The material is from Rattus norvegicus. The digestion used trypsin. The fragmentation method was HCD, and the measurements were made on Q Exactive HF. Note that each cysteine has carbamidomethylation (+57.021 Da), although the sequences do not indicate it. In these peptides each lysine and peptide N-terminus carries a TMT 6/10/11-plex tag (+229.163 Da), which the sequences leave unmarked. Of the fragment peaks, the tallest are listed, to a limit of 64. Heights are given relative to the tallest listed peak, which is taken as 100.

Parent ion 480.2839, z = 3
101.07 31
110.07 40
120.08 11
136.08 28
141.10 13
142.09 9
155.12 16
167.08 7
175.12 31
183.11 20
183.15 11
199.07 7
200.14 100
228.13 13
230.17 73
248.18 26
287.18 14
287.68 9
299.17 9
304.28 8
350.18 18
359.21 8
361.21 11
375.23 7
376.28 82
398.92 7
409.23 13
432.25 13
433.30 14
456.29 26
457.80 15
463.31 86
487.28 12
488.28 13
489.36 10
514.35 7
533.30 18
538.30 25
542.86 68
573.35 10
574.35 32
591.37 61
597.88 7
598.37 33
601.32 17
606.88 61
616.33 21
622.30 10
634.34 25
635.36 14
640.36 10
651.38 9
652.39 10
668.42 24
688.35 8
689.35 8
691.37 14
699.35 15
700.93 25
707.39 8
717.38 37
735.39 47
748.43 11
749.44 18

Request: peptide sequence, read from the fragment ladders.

The neutral mass of the precursor (m/z 480.2839, 3+) is 1437.830 Da.

We read the y series from the C-terminus, starting from water plus a proton (19.018):
y1 376.28: +357.26 = K(+229.16)
y2 463.31: +87.03 = S
y3 591.37: +128.06 = Q
Difference between MH+ and the last y ion: 847.47 = a stretch of undetermined residues

Series: b; read from: N-terminus; start: a proton (1.007):
b1 361.21: +360.20 = M with the terminal +229.16
b2 432.25: +71.04 = A
b3 533.30: +101.05 = T
b4 634.34: +101.04 = T
b5 735.39: +101.05 = T

Between the cleavages of b 735.39 and y 591.37, by the precursor mass: 113.08 = L/I

The assignment is MATTTIQSK, and calculation gives its mass as 1437.827 Da. The ladders do not distinguish L from I.

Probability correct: 0.99
Ions assigned: imm. Q = 101.07 | whole tag = 230.17 | y3-H2O++ = 287.18 | b1 = 361.21 | y1 = 376.28 | b2 = 432.25 | y2 = 463.31 | b3 = 533.30 | y3-H2O = 573.35 | y3-NH3 = 574.35 | y3 = 591.37 | b4-H2O = 616.33 | b4 = 634.34 | b5-H2O = 717.38 | b5 = 735.39
Likely interfering peptide: EQNSPIYISR (3+, m/z 479.26): y1 = 175.12 | b2 = 487.28 | y4 = 538.30 | b3 = 601.32 | y5 = 651.38 | b4 = 688.35 | y6 = 748.43